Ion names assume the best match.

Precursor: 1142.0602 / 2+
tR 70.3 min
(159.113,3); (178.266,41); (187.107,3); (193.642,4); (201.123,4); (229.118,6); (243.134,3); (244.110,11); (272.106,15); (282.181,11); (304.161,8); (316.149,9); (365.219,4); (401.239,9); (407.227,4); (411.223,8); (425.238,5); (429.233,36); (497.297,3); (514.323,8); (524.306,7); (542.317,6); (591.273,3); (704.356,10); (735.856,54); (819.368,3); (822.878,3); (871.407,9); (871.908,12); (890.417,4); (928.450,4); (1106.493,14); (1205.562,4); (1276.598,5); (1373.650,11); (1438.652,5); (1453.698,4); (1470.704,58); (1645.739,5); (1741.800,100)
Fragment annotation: 304.16 [y2+], 591.27 [y5+], 704.36 [y6+], 890.42 [y8+], 1106.49 [y10+], 1205.56 [y11+], 1276.60 [y12+], 1373.65 [y13+], 1470.70 [y14+], 735.86 [y14++], 822.88 [y15++], 1741.80 [y16+], 871.41 [y16++], 201.12 [b2+], 429.23 [b4+], 542.32 [b5+], 282.18 [b3-H2O+], 411.22 [b4-H2O+], 524.31 [b5-H2O+], 401.24 [a4+], 514.32 [a5+], 159.11 [SV-CO internal], 187.11 [SV internal], 229.12 [VE internal], 243.13 [EI internal], 244.11 [PC[Propionamide]-CO internal], 272.11 [PC[Propionamide] internal], 316.15 [SVE internal], 365.22 [PPAV internal], 871.91 [y16++ M+1]
Sequences that fit:
* LSVEIPC[Propionamide]PPAVSEADLATDER (confidence 90%)
Modified residues: propionamide on C7; Chemical formula: C97H159N25O36S; Precursor error: -1.8 ppm; Explained intensity: 85%; Cleavages seen: 13 of 20; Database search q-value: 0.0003; Protein: Microtubule-associated protein (MAP2, A0A8I5R684); Residues: 1251-1271; Order taken from the database: L1-S2, V3-E4, S12-E13, A14-D15, A17-D19, E20-R21

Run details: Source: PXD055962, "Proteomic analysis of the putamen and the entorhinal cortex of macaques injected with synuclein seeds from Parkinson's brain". Sample conditions: organism: Papio (baboon). Proteins were proteolysed with trypsin. Fragment spectra were generated by HCD and measured on Orbitrap Fusion Lumos.